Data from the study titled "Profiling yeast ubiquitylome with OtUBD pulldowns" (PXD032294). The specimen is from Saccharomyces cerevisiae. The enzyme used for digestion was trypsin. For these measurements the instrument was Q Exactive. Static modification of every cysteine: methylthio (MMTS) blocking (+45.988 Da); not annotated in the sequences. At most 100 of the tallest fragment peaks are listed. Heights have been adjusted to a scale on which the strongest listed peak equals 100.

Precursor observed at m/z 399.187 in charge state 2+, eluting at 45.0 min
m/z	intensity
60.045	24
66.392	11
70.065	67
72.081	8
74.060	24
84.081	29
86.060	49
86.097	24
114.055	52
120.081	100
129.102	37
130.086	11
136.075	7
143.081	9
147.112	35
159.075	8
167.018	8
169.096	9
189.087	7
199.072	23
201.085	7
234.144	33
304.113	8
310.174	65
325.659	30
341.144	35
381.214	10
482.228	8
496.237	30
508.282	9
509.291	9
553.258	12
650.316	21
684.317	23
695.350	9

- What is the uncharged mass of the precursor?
  Mass (neutral) 796.359 Da, computed as (m/z − 1.00728) × 2.

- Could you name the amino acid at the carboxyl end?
  Lysine, written K.

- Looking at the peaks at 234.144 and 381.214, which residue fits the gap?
  The distance between the peaks is 147.070, which fits the residue mass of phenylalanine (F), 147.068.

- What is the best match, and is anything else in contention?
  (ac)-ASTDFSK
Estimated probability: 99%

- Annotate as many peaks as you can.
  120.08 (imm F); 114.06 (b1); 86.06 (a1); 129.10 (y1-18); 147.11 (y1); 234.14 (y2); 496.24 (y4); 84.08 (imm K-17); 60.05 (imm S); 74.06 (imm T); 684.32 (y6); 130.09 (y1-17); 381.21 (y3); 304.11 (int STD); 189.09 (int ST); 201.09 (b2)

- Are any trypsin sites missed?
  Missed cleavages: none.

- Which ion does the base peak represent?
  m/z 120.081 is identified as imm F, representing the immonium ion of phenylalanine.